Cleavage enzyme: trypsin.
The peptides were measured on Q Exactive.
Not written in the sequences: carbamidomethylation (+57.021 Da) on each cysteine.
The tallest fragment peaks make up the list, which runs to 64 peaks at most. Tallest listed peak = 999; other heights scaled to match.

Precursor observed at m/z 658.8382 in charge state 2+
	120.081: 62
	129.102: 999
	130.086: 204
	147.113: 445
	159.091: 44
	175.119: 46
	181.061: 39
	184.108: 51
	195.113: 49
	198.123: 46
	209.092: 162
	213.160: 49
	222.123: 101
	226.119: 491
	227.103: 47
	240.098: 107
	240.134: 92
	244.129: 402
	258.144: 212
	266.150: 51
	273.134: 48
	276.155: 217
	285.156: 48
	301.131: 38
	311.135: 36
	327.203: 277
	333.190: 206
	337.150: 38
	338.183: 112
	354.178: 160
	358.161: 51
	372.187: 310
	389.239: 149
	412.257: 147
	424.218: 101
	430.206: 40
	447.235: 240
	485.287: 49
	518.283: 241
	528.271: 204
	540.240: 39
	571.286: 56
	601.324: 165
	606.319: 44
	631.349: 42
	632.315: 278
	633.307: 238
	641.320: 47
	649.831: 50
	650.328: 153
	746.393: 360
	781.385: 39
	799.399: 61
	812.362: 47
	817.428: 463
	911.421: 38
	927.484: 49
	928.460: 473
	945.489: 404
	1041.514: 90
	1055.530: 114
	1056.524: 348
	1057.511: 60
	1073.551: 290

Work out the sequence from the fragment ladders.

A neutral mass of 1315.662 Da follows from the precursor at m/z 658.8382 with charge 2+.

We read the y series from the C-terminus, starting from water plus a proton (19.018):
y1 147.113: +128.095 = K
y2 276.155: +129.042 = E
y3 389.239: +113.084 = L/I
y4 518.283: +129.044 = E
y5 633.307: +115.024 = D
y6 746.393: +113.086 = L/I
y7 817.428: +71.035 = A
y8 945.489: +128.061 = Q
y9 1073.551: +128.062 = Q
From: last y ion; to: whole peptide (MH+); difference: 243.12 = a gap that may be D + K, or G + W, or R + S (this step gives no order)

Starting from a proton (1.007), the b series reads from the N-terminus:
b2 244.129: +243.122 = a gap that may be D + K, or R + S (this step gives no order)
b3 372.187: +128.058 = Q
b5 571.286: +199.099 = a gap that may be A + Q (this step gives no order)
b7 799.399: +228.113 = a gap that may be D + L/I, or E + V, or M + P (this step gives no order)
b9 1041.514: +242.115 = a gap that may be E + L/I, or N + Q (this step gives no order)
MH+ less water exceeds the last b ion by 257.14, corresponding to a gap that may be E + K, or R + T (this step gives no order)

So far the sequence reads (243.122 Da)QQALDELEK, with masses in place of the unread parts. L = Leu or Ile.

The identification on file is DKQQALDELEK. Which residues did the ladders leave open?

Gap 243.122 -> DK (243.122)
The peptide's calculated mass is 1315.662 Da.

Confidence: 99%
Peak assignments:
y1-H2O: 129.102
y1-NH3: 130.086
y1: 147.113
b2-H2O: 226.119
b2-NH3: 227.103
b2: 244.129
y2-H2O: 258.144
y2: 276.155
b3-H2O: 354.178
int LDE: 358.161
b3: 372.187
y3: 389.239
y4: 518.283
y9-H2O²⁺: 528.271
b5: 571.286
y10²⁺: 601.324
y5: 633.307
parent-H2O²⁺: 649.831
parent-NH3²⁺: 650.328
y6: 746.393
b7-H2O: 781.385
b7: 799.399
y7: 817.428
y8-H2O: 927.484
y8-NH3: 928.460
y8: 945.489
b9: 1041.514
y9-H2O: 1055.530
y9-NH3: 1056.524
y9: 1073.551